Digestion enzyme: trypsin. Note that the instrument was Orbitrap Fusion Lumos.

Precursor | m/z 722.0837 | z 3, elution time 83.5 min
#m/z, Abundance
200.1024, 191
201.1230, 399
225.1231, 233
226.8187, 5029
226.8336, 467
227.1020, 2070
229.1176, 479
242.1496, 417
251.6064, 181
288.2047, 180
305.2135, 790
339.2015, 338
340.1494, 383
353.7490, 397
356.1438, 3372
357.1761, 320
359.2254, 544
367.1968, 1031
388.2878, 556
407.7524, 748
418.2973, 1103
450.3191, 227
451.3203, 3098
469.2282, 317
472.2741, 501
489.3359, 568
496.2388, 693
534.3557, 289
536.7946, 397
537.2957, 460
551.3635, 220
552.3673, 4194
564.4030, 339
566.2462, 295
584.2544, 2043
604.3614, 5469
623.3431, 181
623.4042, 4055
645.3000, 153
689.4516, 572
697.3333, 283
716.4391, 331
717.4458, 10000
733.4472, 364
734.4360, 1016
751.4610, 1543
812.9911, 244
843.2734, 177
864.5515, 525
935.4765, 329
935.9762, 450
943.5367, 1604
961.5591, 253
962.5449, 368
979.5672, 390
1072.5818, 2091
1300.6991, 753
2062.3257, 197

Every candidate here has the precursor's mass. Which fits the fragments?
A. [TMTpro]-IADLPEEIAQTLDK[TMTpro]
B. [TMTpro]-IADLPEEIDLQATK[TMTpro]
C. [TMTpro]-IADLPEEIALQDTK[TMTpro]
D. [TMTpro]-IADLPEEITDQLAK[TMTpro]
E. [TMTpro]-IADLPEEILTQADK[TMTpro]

Pick B, [TMTpro]-IADLPEEIDLQATK[TMTpro]. The b and y ion matches total 8 for A, 13 for B, 9 for C, 8 for D and 8 for E.

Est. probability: 99%
Annotated peaks: 451.3203 (y1) | 552.3673 (y2) | 623.4042 (y3) | 751.4610 (y4) | 864.5515 (y5) | 979.5672 (y6) | 418.2973 (b1) | 489.3359 (b2) | 604.3614 (b3) | 717.4458 (b4) | 943.5367 (b6) | 1072.5818 (b7) | 1300.6991 (b9) | 534.3557 (y2-18) | 733.4472 (y4-18) | 734.4360 (y4-17) | 961.5591 (y6-18) | 962.5449 (y6-17) | 689.4516 (a4) | 200.1024 (int QA) | 201.1230 (int DL-28) | 227.1020 (int PE) | 229.1176 (int DL) | 242.1496 (int LQ) | 356.1438 (int PEE) | 357.1761 (int DLQ) | 469.2282 (int LPEE) | 584.2544 (int PEEID) | 305.2135 (tag ion)